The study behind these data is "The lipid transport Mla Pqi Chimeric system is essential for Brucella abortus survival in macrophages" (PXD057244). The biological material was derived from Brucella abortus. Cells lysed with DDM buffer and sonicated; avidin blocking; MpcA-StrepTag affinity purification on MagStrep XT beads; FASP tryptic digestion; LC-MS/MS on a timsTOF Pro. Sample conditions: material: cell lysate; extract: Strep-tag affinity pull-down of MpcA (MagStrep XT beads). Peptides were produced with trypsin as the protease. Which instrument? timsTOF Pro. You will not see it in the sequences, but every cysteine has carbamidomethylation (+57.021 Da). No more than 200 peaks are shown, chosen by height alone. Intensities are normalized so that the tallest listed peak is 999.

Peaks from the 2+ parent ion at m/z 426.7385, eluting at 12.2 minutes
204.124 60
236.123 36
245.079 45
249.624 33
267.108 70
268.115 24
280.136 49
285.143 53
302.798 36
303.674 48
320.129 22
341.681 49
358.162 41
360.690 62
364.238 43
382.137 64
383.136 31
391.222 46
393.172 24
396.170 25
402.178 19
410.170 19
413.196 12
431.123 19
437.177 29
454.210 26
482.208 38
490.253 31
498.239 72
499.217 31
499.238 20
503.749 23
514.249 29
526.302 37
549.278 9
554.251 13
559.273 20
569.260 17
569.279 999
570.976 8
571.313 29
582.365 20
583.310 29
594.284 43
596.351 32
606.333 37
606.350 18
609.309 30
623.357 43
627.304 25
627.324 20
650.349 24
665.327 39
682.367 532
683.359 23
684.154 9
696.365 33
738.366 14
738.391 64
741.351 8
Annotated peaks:
  498.239 y4
  249.624 y4^2
  569.279 y5 +A
  285.143 y5^2
  682.367 y6 +L
  341.681 y6^2
  410.170 y3-17
  665.327 y6-17
  499.238 y4 isotope
Peptide call: GLLAAHDR, very likely, 90%
Calculated mass: 851.4613 Da
Matched intensity: 53%
Backbone bonds with an ion: 3 of 7
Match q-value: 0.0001
Protein's organism: Brucella abortus
Order not fixed by the main ion series: G1-L2, A5-R8